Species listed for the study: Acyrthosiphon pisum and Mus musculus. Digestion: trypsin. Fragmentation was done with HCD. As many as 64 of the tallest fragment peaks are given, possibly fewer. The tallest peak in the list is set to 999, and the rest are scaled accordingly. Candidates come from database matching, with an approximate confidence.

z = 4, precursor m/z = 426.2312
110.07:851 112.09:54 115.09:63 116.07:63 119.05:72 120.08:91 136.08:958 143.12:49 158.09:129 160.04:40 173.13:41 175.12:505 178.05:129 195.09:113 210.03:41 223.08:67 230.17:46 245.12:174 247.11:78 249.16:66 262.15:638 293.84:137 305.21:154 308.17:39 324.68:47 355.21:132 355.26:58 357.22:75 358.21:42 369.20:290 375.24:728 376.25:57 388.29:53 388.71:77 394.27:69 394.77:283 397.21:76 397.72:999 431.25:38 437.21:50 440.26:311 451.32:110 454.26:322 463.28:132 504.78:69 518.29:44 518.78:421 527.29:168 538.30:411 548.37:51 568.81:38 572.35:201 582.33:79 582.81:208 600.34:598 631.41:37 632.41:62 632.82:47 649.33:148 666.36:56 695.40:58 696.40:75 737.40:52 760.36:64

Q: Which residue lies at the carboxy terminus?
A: It is arginine (R).

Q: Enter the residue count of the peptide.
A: Residue count: 12.

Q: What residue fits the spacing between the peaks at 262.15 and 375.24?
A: The spacing of 113.09 matches leucine or isoleucine (L/I), whose residue mass is 113.08.

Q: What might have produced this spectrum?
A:
1. (+304.21)-ASHHGLEQYLSR (secure)

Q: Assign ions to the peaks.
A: H immonium (110.07); R-17 immonium (112.09); Y immonium (136.08); y1-17 (158.09); y1 (175.12); int. HG (195.09); y2-17 (245.12); y2 (262.15); tag ion (305.21); int. HGL (308.17); y5-18^2+ (324.68); y3-18 (357.22); y3-17 (358.21); b4^2+ (369.20); y3 (375.24); b1 (376.25); b5-18^2+ (388.71); b5^2+ (397.72); int. HGLE (437.21); b6^2+ (454.26); b2 (463.28); b7^2+ (518.78); y4 (538.30); a3 (572.35); b3-18 (582.33); b8^2+ (582.81); b3 (600.34); y5-17 (649.33); y5 (666.36); b4 (737.40)

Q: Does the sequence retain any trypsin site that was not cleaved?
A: There are none.

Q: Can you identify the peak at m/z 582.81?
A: m/z 582.81 is assigned as b8^2+, that is, the first 8 residues (ASHHGLEQ), charge 2+.

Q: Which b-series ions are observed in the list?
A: b1, b2, b3, b4, b5, b6, b7 and b8.

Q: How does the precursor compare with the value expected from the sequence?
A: The theoretical value, m/z 426.2303, yields a relative error of +2.2 ppm.